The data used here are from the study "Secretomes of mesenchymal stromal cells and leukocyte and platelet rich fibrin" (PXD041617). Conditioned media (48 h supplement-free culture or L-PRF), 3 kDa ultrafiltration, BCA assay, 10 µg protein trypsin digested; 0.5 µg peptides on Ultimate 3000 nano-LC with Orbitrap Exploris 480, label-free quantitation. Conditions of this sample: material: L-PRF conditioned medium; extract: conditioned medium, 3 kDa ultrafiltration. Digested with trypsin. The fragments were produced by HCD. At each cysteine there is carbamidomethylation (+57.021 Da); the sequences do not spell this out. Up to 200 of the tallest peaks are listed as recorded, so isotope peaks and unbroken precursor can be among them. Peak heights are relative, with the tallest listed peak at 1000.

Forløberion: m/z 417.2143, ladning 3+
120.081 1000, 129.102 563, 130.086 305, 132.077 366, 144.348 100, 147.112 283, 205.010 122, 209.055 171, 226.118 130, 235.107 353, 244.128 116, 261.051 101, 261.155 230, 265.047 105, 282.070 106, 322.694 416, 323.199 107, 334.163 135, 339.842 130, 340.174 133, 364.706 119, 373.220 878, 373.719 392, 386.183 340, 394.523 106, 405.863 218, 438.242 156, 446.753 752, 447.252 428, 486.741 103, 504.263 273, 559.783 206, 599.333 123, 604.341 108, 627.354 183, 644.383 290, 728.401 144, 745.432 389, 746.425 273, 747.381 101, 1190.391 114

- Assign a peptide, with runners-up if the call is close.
  - NQDFTNRINK - near certain

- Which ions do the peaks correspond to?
  120.081,imm(F)
129.102,y1-H2O
130.086,y1-NH3
147.112,y1
244.128,y2-NH3
261.155,y2
322.694,y5++
323.199,y5++ iso1
364.706,y6-NH3++
373.220,y6++
373.719,y6++ iso1
438.242,y7-NH3++
446.753,y7++
447.252,y7++ iso1
504.263,y8++
559.783,y9-NH3++
627.354,y5-NH3
644.383,y5
728.401,y6-NH3
745.432,y6